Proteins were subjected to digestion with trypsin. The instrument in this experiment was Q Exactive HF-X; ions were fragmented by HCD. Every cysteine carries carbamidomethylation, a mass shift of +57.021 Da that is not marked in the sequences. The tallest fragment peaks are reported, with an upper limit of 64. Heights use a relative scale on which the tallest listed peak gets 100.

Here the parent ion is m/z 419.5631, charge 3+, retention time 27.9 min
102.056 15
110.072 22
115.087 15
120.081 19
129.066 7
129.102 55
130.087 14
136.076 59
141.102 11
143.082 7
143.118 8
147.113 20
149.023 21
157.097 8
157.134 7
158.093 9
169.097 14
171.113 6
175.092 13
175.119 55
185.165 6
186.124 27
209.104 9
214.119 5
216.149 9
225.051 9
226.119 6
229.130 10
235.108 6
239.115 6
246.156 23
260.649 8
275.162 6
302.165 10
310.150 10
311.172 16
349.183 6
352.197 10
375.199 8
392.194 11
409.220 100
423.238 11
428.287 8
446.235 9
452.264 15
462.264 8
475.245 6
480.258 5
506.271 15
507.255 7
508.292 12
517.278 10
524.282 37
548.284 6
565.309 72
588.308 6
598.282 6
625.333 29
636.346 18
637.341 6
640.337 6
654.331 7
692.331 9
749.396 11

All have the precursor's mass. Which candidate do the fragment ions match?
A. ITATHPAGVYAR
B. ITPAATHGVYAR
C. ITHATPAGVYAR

Option C: ITHATPAGVYAR. Matched b and y fragment ions: 11 for A, 8 for B and 13 for C.

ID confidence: 99%
Peak labels: 110.072 imm. H | 129.066 internal AG | 129.102 internal GV-CO | 136.076 imm. Y | 141.102 internal PA-CO | 157.097 internal GV | 158.093 y1-NH3+ | 169.097 internal PA | 175.119 y1+ | 209.104 internal HA | 226.119 internal PAG | 229.130 y2-NH3+ | 235.108 internal YA | 239.115 internal TH | 246.156 y2+ | 302.165 b6-H2O++ | 310.150 internal THA | 311.172 b6++ | 352.197 b3+ | 375.199 b8++ | 392.194 y3-NH3+ | 409.220 y3+ | 423.238 b4+ | 506.271 b10++ | 508.292 y4+ | 524.282 b5+ | 548.284 y5-NH3+ | 565.309 y5+ | 636.346 y6+ | 749.396 b8+